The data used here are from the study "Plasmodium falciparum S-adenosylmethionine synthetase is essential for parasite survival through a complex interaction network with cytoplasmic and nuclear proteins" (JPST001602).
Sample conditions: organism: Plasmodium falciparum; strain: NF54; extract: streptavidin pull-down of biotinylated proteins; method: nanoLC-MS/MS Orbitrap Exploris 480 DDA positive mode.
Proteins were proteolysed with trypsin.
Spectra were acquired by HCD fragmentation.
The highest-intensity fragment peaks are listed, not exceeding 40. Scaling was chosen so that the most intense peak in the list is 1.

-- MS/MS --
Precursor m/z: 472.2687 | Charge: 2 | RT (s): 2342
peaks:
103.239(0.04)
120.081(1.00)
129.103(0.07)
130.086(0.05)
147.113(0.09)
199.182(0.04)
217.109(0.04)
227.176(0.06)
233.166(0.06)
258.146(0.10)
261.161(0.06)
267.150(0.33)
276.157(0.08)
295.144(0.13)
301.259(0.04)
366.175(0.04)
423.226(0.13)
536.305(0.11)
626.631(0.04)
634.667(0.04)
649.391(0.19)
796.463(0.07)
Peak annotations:
| m/z | ion |
|---|---|
| 147.113 | y1 |
| 276.157 | y2 |
| 423.226 | y3 |
| 536.305 | y4 |
| 649.391 | y5 |
| 796.463 | y6 |
| 295.144 | b2 |
| 129.103 | y1-18 |
| 130.086 | y1-17 |
| 258.146 | y2-18 |
| 267.150 | a2 |
| 199.182 | internal IL-28 |
| 227.176 | internal IL |
| 233.166 | internal FI-28 |
| 261.161 | internal FI |
| 120.081 | imm. F |
Peptide call: FFILFEK
Posterior probability: 98%
Could also be: nothing close
PTMs: none | Elemental formula: C50H70N8O10 | Calculated monoisotopic mass: 942.5215 Da | Intensity explained: 92% | Backbone bonds with an ion: 6 of 6 | Precursor neutral mass: 942.523 Da | Order not fixed by the main ion series: none